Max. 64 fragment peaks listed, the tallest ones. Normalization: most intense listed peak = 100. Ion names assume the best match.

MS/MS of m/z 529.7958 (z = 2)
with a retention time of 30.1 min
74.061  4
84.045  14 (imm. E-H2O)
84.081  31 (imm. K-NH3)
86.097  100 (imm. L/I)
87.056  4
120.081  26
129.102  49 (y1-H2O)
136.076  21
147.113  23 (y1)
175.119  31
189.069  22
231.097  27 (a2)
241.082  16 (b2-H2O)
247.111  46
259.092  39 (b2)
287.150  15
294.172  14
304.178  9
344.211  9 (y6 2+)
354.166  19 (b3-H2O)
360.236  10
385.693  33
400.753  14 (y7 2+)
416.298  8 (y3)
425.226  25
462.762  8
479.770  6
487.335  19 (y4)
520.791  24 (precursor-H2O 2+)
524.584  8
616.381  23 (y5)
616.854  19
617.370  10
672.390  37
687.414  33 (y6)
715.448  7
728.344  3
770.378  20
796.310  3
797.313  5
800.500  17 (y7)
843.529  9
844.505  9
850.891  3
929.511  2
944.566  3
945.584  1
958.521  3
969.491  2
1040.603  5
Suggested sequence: EELAEALRK - very strong, 99%
Modified residues: none | Calculated monoisotopic mass: 1057.5768 Da | Error: +0.3 ppm | Matched intensity: 52% | Backbone bonds with an ion: 6 of 8 | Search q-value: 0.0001 | Protein: DNA replication licensing factor MCM4 (Mcm4, P49717) | Species: Mus musculus | Neutral mass: 1057.577 Da

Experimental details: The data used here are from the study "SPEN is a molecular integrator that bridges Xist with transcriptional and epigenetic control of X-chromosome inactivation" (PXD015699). The sample comes from Mus musculus. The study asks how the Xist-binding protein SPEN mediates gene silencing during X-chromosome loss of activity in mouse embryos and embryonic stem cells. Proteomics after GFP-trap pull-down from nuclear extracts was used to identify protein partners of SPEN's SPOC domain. Sample details: material: nuclear extract; extract: GFP-trap immunoprecipitate. Protein digestion was performed with trypsin. Mass spectrometer Q Exactive HF-X, fragmentation HCD.